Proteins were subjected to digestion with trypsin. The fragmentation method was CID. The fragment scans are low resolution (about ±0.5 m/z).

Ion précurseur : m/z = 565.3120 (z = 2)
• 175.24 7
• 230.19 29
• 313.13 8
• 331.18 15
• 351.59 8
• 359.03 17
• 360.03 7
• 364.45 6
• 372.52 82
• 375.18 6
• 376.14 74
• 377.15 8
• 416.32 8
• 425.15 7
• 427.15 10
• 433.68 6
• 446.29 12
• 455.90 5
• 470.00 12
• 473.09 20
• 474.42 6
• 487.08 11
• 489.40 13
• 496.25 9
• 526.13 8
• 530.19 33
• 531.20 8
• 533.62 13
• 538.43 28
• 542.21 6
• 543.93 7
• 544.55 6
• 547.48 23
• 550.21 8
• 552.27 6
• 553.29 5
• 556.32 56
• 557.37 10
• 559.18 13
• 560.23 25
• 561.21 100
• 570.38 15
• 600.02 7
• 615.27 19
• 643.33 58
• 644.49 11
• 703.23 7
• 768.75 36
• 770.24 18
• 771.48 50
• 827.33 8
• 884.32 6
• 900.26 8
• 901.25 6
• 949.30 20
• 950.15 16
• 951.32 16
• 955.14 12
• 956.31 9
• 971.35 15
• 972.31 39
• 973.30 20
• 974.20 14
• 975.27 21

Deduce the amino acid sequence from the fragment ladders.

The precursor at m/z 565.3120 with charge 2+ has a neutral mass of 1128.609 Da.

y ladder, read from the C-terminal end, beginning with water plus a proton (19.018):
y1 175.24: +156.22 = R
y? 487.08: +311.84 = a gap consistent with R + R
y? 771.48: +284.40 = maybe F + H, or H + M(+15.99), or Q + R; order not shown
From the last y ion to the whole peptide (MH+): 358.14 = E with the terminal +229.16

Reading the b ions from the N-terminus, with a proton (1.007) as the start:
b1 359.03: +358.02 = E with the terminal +229.16
b2 416.32: +57.29 = G
b3 530.19: +113.87 = N
b4 643.33: +113.14 = L/I
b6 827.33: +184.00 = maybe A + L/I, or P + S; order not shown
b7 884.32: +56.99 = G
Between the last b ion and the whole peptide (MH+ - H2O): 227.29 = maybe A + R, or L/I + N, or Q + V; order not shown

b 884.32 plus y 175.24 differs from the neutral mass plus two protons by 71.06 = A

These singly charged ions give only part of the sequence: [TMT6plex]-EGNL{184.00}GAR. Mass does not tell L from I, so L stands for either.

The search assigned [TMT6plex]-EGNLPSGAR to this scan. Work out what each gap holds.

The gap of 184.00 is PS, calculated 184.085.
Peptide mass: 1128.609 Da (calculated).

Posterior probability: 98%
Fragment matches:
643.33 → b4
556.32 → prec-H2O^2
771.48 → y8
530.19 → b3
359.03 → b1
331.18 → a1
487.08 → y5
644.49 → b4 isotope
531.20 → b3 isotope
827.33 → b6
416.32 → b2
175.24 → y1
884.32 → b7